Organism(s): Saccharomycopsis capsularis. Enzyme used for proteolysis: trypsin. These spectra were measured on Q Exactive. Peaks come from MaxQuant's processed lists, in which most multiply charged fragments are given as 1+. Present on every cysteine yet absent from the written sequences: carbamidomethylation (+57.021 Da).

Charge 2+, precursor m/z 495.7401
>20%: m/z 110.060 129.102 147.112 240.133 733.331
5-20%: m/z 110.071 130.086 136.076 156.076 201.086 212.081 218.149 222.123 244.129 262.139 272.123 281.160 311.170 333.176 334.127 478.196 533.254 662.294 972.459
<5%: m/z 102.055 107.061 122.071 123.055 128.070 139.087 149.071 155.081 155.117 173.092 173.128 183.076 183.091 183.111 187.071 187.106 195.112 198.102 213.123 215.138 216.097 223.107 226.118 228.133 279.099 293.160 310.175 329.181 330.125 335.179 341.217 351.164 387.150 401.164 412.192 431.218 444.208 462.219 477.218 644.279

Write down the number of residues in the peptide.
Its length is 9 residues.

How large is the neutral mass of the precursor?
It comes to 989.466 Da, via (m/z − 1.00728) × 2.

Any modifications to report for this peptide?
No, none.

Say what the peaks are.
102.06 = a1, 129.10 = y1-H2O, 130.09 = y1-NH3, 147.11 = y1, 240.13 = b2-H2O, 244.13 = y2-H2O, 262.14 = y2, 272.12 = int(AEA), 311.17 = b3-H2O, 329.18 = b3, 333.18 = y3, 387.15 = int(AEAD), 401.16 = int(AEAE), 431.22 = y8^2, 444.21 = y4-H2O, 462.22 = y4, 533.25 = y5, 662.29 = y6, 733.33 = y7

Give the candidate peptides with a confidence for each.
EKAEAEADK, probability 0.99

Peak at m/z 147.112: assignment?
For m/z 147.112, the assignment is y1: the last residue (K), charge 1+.